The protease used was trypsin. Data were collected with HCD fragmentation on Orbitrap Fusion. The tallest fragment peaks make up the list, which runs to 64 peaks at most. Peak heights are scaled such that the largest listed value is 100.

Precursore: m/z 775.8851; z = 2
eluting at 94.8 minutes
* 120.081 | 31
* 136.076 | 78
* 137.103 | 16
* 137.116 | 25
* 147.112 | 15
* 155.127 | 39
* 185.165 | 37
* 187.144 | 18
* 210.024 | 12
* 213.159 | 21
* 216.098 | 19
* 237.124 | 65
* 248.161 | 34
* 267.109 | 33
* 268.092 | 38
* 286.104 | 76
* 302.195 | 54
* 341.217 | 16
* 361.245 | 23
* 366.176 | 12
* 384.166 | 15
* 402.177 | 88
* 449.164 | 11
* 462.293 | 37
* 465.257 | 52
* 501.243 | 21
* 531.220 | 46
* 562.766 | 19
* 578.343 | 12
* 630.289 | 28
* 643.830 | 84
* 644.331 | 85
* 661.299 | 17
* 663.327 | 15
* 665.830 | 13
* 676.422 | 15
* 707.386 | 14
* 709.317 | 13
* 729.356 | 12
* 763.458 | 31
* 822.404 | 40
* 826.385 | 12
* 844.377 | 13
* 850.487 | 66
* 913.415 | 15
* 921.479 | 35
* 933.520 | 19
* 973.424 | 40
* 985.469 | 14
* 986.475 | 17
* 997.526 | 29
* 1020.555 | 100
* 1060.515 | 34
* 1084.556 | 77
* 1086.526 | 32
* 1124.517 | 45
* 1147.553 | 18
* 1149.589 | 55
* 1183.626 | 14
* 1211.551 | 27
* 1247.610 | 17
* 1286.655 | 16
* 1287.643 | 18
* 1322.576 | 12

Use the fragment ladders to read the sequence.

At charge 2+, a precursor m/z of 775.8851 gives a neutral mass of 1549.756 Da.

y series from the C-terminal end, starting value H2O + H+ (19.018):
y1 155.127: +136.109 = K(+8.01)
y2 302.195: +147.068 = F
y3 465.257: +163.062 = Y
y4 578.343: +113.086 = L/I
y5 707.386: +129.043 = E
y6 822.404: +115.018 = D
y7 921.479: +99.075 = V
y8 1020.555: +99.076 = V
y9 1149.589: +129.034 = E
y10 1286.655: +137.066 = H
MH+ exceeds the last y ion by 264.11, corresponding to a gap that may be T + Y (this step gives no order)

Stepping through the b ions from the N-terminus, beginning from a proton (1.007):
b ion 402.177: +401.170 = a gap, left open
b ion 531.220: +129.043 = E
b ion 630.289: +99.069 = V
b ion 729.356: +99.067 = V
b ion 844.377: +115.021 = D
b ion 973.424: +129.047 = E

Combined: {264.11}HEVVDELYFK(+8.01). These steps give only the mass of each gap. Each L may be isoleucine.

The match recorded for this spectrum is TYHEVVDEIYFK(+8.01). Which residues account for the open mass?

Gap 264.11 -> TY (264.111)
Its calculated mass is 1549.754 Da, and the precursor gives 1549.756.

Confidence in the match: confident
Fragment assignments:
155.13 → y1
302.20 → y2
465.26 → y3
578.34 → y4
707.39 → y5
822.40 → y6
921.48 → y7
1020.56 → y8
1149.59 → y9
1286.66 → y10
643.83 → y10²⁺
402.18 → b3
531.22 → b4
630.29 → b5
729.36 → b6
844.38 → b7
973.42 → b8
137.12 → y1-H2O
384.17 → b3-H2O
237.12 → a2
267.11 → int. HE
366.18 → int. HEV
120.08 → immonium F
136.08 → immonium Y
644.33 → y10²⁺+i